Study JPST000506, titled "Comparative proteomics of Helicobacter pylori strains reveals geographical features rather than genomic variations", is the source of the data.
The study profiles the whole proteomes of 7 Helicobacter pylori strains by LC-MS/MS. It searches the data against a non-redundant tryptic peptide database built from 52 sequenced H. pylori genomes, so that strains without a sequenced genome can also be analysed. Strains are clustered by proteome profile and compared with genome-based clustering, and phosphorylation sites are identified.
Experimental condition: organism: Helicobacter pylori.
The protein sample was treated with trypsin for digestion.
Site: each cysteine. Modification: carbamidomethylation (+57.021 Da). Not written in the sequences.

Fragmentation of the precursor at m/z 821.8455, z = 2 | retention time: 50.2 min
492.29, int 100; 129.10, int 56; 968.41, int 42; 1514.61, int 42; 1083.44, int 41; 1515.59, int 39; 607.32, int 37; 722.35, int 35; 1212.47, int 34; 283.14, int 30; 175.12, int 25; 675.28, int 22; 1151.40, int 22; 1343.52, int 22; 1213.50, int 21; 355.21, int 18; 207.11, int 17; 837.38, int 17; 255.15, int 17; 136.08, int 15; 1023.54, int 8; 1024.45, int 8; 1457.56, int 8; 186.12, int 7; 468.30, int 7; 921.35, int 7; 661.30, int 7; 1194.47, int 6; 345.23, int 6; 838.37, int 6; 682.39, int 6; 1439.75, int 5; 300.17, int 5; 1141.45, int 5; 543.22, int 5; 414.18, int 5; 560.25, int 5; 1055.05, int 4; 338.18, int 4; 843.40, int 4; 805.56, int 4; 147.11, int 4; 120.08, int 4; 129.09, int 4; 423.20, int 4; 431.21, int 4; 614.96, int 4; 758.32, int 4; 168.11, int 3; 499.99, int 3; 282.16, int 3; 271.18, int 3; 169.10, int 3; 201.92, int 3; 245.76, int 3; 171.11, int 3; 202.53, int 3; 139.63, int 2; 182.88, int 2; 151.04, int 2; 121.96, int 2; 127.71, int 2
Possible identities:
1) KGNMEDMDDDFGLR (0.99)
Precursor mass error: +0.1 ppm
Observed mass: 1641.676 Da
Residues the ladder does not order: G12-L13
Identified fragments: y4 at 492.29; y8 at 968.41; y13 at 1514.61; y9 at 1083.44; y5 at 607.32; y6 at 722.35; y10 at 1212.47; b3-NH3 at 283.14; y1 at 175.12; b6 at 675.28; b10 at 1151.40; y11 at 1343.52; y7 at 837.38; y12 at 1457.56; b2 at 186.12; b8 at 921.35; y10-H2O at 1194.47; y3 at 345.23; b3 at 300.17; b5-NH3 at 543.22; b4-NH3 at 414.18; b5 at 560.25; imm F at 120.08; b4 at 431.21; b2-H2O at 168.11; b3-H2O at 282.16; y2-NH3 at 271.18; b2-NH3 at 169.10; int(GL) at 171.11